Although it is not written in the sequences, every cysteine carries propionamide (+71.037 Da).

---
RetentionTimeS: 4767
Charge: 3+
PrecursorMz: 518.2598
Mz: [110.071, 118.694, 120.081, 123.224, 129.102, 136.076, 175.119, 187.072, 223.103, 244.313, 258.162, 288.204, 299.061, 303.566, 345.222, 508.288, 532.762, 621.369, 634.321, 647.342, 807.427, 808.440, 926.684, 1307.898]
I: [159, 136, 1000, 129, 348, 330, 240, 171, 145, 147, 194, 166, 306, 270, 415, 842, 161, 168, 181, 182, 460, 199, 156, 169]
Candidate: WVTPMMGELYGLR, 99%
Precursor error: -0.1 ppm
Cleavages seen: 7 of 12
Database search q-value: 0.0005
Neutral mass: 1551.758 Da
Residues the ladder does not order: W1-V2, T3-M6, G7-E8
Assignments:
y(1)	175.119
y(2)	288.204
y(3)	345.222
y(4)	508.288
y(5)	621.369
y(7)	807.427
y(11)(2+)	634.321
a(2)	258.162
internal GE	187.072
imm(Y)	136.076

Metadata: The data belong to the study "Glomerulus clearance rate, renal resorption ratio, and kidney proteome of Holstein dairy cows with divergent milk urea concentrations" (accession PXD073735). Species: Bos taurus. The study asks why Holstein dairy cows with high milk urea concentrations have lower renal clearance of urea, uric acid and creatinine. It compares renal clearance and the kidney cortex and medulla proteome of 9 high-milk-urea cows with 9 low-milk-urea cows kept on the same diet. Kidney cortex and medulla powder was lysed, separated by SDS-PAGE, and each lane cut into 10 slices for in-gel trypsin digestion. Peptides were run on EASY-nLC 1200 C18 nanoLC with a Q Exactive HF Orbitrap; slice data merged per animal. Conditions of this sample: strain: German Holstein; material: kidney cortex and medulla; medium: total mixed ration, 15% crude protein. Protease: trypsin. Which instrument? Q Exactive HF.